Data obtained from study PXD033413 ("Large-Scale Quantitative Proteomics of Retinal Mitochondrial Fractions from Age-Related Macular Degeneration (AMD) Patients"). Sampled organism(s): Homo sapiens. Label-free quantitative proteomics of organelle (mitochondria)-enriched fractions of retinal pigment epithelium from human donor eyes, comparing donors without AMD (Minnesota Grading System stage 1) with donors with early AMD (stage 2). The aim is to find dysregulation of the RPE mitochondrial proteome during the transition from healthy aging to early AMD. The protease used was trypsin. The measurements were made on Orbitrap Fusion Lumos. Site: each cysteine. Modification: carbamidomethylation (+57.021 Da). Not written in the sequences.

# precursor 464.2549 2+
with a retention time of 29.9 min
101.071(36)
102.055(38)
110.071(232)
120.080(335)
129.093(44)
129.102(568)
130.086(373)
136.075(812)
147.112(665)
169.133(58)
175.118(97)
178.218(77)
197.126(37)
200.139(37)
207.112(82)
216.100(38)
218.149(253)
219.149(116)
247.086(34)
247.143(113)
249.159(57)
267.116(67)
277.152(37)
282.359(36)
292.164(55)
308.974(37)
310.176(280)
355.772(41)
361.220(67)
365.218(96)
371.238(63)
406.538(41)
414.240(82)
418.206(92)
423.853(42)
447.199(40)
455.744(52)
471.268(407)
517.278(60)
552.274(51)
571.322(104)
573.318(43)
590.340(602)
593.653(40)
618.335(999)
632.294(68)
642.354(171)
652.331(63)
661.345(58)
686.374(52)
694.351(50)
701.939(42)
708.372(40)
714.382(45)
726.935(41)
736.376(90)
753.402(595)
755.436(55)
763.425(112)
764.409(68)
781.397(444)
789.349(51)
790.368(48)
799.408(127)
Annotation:
618.335 → b6
136.075 → imm(Y)
147.112 → y1
590.340 → a6
753.402 → a7
129.102 → y1-H2O
781.397 → b7
471.268 → b5
130.086 → y1-NH3
120.080 → imm(F)
310.176 → y2
414.240 → b4
292.164 → y2-H2O
455.744 → prec-NH3^2+
714.382 → y6
Proposed peptide: RGSLGFYK
Est. probability: 0.98
Also possible: none close
PTMs: none
Elemental formula: C43H66N12O11
Theoretical neutral mass: 926.4974 Da
Intensity explained: 65%
Bonds covered: 5 of 7
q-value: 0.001
Source protein: Spectrin beta chain, non-erythrocytic 2 (SPTBN2, O15020)
Protein's organism: Homo sapiens
Precursor neutral mass: 926.495 Da
Stretches of unproven order: R1-G2, S3-L4
Another precursor seems to contribute: HKEQLLAAEPVR, charge 3, m/z 464.26; its peaks: y1 175.118, y3 371.238, y5 571.322, y6 642.354, y7 755.436